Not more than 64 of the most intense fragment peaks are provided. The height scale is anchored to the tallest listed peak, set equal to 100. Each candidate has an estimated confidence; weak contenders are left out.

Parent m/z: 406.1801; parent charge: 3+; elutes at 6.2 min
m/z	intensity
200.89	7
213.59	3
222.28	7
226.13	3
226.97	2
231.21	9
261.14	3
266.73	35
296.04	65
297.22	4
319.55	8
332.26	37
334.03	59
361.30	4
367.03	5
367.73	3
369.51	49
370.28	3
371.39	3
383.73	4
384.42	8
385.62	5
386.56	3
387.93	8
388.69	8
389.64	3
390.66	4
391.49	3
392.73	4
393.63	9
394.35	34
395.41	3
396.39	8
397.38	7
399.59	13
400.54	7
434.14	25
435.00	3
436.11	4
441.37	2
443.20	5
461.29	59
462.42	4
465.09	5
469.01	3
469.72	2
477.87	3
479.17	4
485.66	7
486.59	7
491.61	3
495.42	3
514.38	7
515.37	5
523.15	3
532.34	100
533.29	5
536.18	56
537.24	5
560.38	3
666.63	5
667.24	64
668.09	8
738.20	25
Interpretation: EDTHAMAEANK
P(correct): 0.99
Theoretical neutral mass: 1215.5190 Da; Error: -0.4 ppm; Share of listed intensity explained: 42%; Bonds covered: 5 of 10
Peaks accounted for:
- 532.34: y5
- 461.29: y4
- 536.18: b10²⁺
- 332.26: y3
- 266.73: y5²⁺
- 738.20: b7-H2O
- 434.14: b8-H2O²⁺
- 231.21: y4²⁺
- 533.29: y5 isotope
- 462.42: y4 isotope
- 261.14: y2

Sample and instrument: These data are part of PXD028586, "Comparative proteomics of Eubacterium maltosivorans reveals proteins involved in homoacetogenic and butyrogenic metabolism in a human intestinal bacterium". Taxon: Eubacterium maltosivorans. Sample details: material: cells; time: late exponential phase. Proteolysis: trypsin. Acquired on LTQ Orbitrap with CID. Fragment tolerance: 0.5 m/z.